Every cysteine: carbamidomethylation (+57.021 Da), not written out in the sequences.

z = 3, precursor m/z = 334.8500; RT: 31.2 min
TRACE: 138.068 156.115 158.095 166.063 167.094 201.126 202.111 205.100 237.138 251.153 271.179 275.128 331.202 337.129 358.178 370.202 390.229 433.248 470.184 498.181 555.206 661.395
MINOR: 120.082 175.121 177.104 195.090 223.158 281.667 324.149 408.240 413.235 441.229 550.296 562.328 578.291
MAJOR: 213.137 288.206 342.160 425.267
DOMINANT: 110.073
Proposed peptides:
1) HGFVHHIR	99%
Mods: none
Calculated mass: 1001.5308 Da
Precursor error: -2.6 ppm
Cleavages seen: 7 of 7
Annotation:
| m/z | ion |
|---|---|
| 175.121 | y(1) |
| 288.206 | y(2) |
| 425.267 | y(3) |
| 213.137 | y(3)(2+) |
| 562.328 | y(4) |
| 281.667 | y(4)(2+) |
| 661.395 | y(5) |
| 331.202 | y(5)(2+) |
| 433.248 | y(7)(2+) |
| 195.090 | b(2) |
| 342.160 | b(3) |
| 441.229 | b(4) |
| 578.291 | b(5) |
| 358.178 | b(6)(2+) |
| 158.095 | y(1)-17 |
| 271.179 | y(2)-17 |
| 408.240 | y(3)-17 |
| 324.149 | b(3)-18 |
| 167.094 | a(2) |
| 413.235 | a(4) |
| 550.296 | a(5) |
| 177.104 | int(GF-28) |
| 205.100 | int(GF) |
| 223.158 | int(HI-28) |
| 237.138 | int(VH) |
| 251.153 | int(HI) |
| 275.128 | int(HH) |
| 110.073 | Imm-H |
| 120.082 | Imm-F |

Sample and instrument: The sample was sourced from Homo sapiens. Fragmentation: HCD.